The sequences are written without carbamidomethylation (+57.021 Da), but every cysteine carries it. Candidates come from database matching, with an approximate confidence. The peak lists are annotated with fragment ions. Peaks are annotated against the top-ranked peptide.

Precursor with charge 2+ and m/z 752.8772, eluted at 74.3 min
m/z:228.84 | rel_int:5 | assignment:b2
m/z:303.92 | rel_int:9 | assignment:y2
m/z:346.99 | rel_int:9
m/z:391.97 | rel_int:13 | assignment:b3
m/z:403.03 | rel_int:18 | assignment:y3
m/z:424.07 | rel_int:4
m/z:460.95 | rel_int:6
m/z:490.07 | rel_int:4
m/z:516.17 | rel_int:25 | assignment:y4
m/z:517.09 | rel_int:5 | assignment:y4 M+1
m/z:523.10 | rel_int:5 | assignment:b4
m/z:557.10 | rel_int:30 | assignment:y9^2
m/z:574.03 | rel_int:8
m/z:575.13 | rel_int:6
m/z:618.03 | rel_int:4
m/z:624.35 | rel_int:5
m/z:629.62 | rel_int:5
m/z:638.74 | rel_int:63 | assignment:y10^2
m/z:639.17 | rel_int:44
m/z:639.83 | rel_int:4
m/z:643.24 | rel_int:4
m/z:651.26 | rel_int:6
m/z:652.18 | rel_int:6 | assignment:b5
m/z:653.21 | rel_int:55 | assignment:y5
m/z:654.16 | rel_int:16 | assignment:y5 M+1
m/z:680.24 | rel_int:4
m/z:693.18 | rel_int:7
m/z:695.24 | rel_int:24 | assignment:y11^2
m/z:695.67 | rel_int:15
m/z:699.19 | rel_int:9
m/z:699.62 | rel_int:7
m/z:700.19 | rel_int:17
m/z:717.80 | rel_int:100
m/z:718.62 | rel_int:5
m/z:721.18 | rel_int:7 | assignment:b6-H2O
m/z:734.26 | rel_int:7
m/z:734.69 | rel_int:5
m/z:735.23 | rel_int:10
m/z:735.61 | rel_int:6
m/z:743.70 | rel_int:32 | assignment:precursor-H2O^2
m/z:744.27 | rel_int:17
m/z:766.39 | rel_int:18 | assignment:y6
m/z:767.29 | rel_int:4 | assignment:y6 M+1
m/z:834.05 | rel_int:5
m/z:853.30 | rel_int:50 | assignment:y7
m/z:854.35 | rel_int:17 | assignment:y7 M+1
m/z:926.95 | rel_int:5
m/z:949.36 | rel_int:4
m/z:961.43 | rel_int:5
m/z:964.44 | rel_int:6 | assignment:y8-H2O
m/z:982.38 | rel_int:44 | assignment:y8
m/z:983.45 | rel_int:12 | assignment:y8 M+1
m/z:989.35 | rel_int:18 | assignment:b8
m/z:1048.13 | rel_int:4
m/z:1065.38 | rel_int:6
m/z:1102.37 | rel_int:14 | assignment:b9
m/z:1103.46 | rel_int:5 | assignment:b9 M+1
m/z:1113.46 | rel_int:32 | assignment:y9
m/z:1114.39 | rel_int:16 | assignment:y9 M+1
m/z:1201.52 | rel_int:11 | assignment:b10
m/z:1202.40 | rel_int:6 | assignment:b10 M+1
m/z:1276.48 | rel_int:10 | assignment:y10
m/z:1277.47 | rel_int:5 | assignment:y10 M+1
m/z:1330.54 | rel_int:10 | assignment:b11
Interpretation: DLYMESLHLVER 99%
Modified residues: none
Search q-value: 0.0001
Neutral mass: 1503.740 Da
Residues the ladder does not order: none

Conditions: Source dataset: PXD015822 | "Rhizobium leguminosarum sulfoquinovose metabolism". The analysed material came from Rhizobium cf. leguminosarum. Recorded for this sample: material: whole cell lysate; treatment: sulfoquinovose. Enzymatic digestion was performed using trypsin. For these measurements the instrument was LTQ Orbitrap Elite and fragmentation was done by CID. The fragment scans are low resolution (about ±0.5 m/z).